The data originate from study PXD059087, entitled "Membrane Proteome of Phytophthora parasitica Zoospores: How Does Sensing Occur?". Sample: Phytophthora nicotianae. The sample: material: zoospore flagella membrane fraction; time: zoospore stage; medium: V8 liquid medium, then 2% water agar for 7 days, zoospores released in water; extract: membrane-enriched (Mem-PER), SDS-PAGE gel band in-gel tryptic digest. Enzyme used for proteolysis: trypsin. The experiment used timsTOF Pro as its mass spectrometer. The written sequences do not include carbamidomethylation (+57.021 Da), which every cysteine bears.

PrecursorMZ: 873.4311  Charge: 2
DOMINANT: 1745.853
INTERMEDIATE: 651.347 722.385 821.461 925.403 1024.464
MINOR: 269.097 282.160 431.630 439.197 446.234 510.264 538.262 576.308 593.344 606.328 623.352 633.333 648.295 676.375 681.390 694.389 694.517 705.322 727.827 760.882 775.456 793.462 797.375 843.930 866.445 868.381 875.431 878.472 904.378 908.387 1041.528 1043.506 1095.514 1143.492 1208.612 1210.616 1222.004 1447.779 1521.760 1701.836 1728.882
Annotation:
y4 446.234
y6 648.295
y7 705.322
y8 868.381
y9 925.403
y10 1024.464
y11 1095.514
y12 1208.612
b4 439.197
b5 538.262
b6 651.347
b7 722.385
b8 821.461
b9 878.472
b10 1041.528
y9-NH3 908.387
b6-H2O 633.333
b15-NH3 2+ 727.827
a5 510.264
a6 623.352
a7 694.389
a8 793.462
p 1745.853
Potential peptides:
- LDH[+15.9949]GVLAVGYGSDNGQK	fair, 70%